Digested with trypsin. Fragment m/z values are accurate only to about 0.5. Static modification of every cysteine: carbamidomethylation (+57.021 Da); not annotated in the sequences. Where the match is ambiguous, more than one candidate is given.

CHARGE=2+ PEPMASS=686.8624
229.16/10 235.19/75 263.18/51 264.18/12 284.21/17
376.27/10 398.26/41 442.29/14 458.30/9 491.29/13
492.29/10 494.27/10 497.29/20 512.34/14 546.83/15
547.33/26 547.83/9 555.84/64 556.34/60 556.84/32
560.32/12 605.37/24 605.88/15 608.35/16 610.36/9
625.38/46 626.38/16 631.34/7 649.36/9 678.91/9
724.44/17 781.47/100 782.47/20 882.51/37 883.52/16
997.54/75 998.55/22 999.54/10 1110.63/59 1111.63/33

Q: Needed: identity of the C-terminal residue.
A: Lysine, K.

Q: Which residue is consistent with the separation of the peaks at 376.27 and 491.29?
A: Taking the difference yields 115.02, in agreement with aspartate (D), residue mass 115.03.

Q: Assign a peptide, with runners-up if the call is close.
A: YVIDTGVNINHK - 0.99

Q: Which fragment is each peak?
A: y7 = 781.47 | y9 = 997.54 | a2 = 235.19 | y10++ = 555.84 | y10 = 1110.63 | b2 = 263.18 | y5 = 625.38 | y3 = 398.26 | y8 = 882.51 | y10 isotope = 1111.63 | y9 isotope = 998.55 | y7 isotope = 782.47 | y2 = 284.21 | y6 = 724.44 | y8 isotope = 883.52 | y5 isotope = 626.38 | y5-NH3 = 608.35 | y10-H2O++ = 546.83 | b4 = 491.29 | y4-NH3 = 494.27 | b3 = 376.27 | b6 = 649.36 | b6-H2O = 631.34

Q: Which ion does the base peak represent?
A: What appears at m/z 781.47 is y7, namely the last 7 residues (GVNINHK), charge 1+.